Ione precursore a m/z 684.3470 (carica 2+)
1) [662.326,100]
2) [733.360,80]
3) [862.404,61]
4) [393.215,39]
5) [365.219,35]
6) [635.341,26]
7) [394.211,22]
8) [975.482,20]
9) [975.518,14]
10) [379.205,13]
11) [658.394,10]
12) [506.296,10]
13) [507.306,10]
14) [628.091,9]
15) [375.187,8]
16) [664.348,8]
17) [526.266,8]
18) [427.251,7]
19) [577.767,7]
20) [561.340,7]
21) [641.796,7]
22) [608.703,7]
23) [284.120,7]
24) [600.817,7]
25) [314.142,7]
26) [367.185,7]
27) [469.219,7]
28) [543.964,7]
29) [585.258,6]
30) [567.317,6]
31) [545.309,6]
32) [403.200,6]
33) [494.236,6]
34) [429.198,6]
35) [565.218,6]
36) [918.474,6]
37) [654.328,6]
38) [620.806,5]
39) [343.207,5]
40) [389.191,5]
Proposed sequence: (-17.03)-QPAILEAPADFGR [99%]
Formula: C62H94N16O19
Precursor mass error: -6.3 ppm
Cleavages seen: 6 of 12
Source protein: N5-carboxyaminoimidazole ribonucleotide synthase (purK, A0A0H3CBG8)
Residues: 179-191
Taxon: Caulobacter vibrioides
Residues the ladder does not order: Q1-I4, P8-A9, F11-R13
Assigned peaks: y_3 379.205; y_4 494.236; y_6 662.326; y_7 733.360; y_7(2+) 367.185; y_8 862.404; y_9 975.482; b_4 393.215; b_5 506.296; b_6 635.341; a_4 365.219; internal AILE 427.251

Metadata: Organism of origin: Caulobacter vibrioides NA1000. Recorded for this sample: strain: NA1000; medium: PYE. The digest was prepared with trypsin. Mass spectrometer used: timsTOF Pro.